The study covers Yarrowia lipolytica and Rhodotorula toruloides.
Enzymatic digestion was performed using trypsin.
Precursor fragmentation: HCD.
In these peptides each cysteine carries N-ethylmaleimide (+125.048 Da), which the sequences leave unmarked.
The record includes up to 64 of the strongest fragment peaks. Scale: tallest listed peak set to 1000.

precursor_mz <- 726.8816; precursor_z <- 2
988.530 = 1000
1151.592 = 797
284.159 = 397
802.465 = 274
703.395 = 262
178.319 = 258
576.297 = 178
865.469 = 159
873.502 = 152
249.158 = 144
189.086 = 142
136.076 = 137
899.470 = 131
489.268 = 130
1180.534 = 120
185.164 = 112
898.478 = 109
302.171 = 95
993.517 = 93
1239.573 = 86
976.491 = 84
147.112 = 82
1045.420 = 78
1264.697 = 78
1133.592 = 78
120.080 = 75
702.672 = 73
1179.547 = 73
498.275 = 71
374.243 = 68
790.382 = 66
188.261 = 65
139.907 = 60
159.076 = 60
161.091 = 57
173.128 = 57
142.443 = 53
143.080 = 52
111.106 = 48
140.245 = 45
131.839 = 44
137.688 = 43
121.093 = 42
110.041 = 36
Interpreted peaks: y1 = 147.112, y3 = 374.243, y4 = 489.268, y6 = 703.395, y7 = 802.465, y8 = 873.502, y9 = 988.530, y10 = 1151.592, y10(2+) = 576.297, y11 = 1264.697, b2 = 189.086, b3 = 302.171, y10-H2O = 1133.592, b3-H2O = 284.159, a2 = 161.091, imm Y = 136.076
Assignment: TSIYN(deam)AVTLDQVK - confident
Modified residues: deamidation on N5 | Formula: C64H105N15O23 | Theoretical neutral mass: 1451.7508 Da | Intensity explained: 63% | Precursor neutral mass: 1451.749 Da | Residues the ladder does not order: T1-S2, T8-L9, Q11-V12